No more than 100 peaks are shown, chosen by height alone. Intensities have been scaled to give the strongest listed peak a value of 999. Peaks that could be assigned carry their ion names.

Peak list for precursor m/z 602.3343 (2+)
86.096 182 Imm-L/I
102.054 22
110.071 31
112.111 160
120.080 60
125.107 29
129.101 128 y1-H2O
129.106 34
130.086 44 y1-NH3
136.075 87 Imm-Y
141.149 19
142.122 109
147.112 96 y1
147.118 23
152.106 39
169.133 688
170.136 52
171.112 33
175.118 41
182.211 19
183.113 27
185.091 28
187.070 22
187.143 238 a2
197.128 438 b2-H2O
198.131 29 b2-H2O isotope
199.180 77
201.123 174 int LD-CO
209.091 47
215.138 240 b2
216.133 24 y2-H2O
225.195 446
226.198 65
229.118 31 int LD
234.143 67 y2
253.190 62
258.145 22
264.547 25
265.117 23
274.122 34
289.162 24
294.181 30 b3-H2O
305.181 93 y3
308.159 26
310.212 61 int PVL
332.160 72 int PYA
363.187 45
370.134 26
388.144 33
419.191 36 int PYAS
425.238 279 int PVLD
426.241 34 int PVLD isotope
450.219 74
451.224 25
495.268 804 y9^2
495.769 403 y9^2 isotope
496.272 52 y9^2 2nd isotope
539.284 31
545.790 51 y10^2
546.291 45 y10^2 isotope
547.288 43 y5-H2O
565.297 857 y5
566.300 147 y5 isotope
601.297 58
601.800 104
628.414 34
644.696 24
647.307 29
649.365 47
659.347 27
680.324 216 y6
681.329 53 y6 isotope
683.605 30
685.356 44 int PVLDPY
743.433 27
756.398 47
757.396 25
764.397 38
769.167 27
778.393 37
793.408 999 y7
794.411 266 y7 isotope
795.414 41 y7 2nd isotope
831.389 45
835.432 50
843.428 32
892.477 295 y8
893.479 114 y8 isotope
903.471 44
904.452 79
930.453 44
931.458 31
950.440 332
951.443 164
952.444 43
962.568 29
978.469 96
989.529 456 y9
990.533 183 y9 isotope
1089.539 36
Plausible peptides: {"LTPVLDPYASK": "secure, 99%"}
Mods: none
Formula: C56H90N12O17
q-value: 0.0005
Observed mass: 1202.654 Da
Order taken from the database: P7-Y8

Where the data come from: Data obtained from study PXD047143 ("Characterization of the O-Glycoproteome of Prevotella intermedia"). Species sampled: Prevotella intermedia ATCC 25611 = DSM 20706. Experimental condition: strain: ATCC 25611. Enzyme: trypsin. The experiment used Orbitrap Fusion Lumos as its mass spectrometer.